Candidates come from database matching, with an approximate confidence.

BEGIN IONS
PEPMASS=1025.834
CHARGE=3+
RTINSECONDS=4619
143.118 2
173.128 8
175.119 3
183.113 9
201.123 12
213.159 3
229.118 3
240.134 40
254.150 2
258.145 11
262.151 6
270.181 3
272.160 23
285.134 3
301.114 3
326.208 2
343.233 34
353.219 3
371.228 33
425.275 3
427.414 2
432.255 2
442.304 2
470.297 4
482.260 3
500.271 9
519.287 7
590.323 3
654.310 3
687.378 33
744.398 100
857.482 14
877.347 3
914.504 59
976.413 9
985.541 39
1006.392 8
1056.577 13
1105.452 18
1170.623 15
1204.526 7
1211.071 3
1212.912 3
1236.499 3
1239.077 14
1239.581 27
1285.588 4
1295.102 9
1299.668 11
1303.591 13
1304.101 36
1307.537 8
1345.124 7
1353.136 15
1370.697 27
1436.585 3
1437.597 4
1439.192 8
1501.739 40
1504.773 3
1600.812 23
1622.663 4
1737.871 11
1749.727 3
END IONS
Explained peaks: a2 = 173.128 | y1 = 175.119 | b2-H2O = 183.113 | b2 = 201.123 | int(LV) = 213.159 | int(VE) = 229.118 | b3-H2O = 240.134 | int(TGL-H2O) = 254.150 | b3 = 258.145 | y2 = 262.151 | int(GLV) = 270.181 | int(TGL) = 272.160 | int(FH) = 285.134 | int(EGN) = 301.114 | a4 = 343.233 | b4-H2O = 353.219 | b4 = 371.228 | y4 = 432.255 | a5 = 442.304 | b5 = 470.297 | y5 = 519.287 | y6 = 590.323 | y7 = 687.378 | y8 = 744.398 | y9 = 857.482 | y10 = 914.504 | y11 = 985.541 | y12 = 1056.577 | y13 = 1170.623 | y24++ = 1239.077 | y24++ isotope = 1239.581 | y14 = 1299.668 | y25++ = 1303.591 | y25++ isotope = 1304.101 | y26++ = 1353.136 | y15 = 1370.697 | y16 = 1501.739 | y17 = 1600.812 | y18 = 1737.871
ID: VTGLVEGNEYEFHVMAENAAGIGPASGISR
Probability correct: 99%
Modifications: none | Theoretical neutral mass: 3074.4767 Da | Explained intensity: 84% | Backbone bonds with an ion: 22 of 29 | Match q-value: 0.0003 | Species: Mus musculus | Measured neutral mass: 3074.480 Da

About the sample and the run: This sample is of Mus musculus origin. The sample: material: soleus muscle fiber sarcoplasm, laser-microdissected; extract: tryptic digest. For digestion, trypsin was used. Spectra from Q Exactive.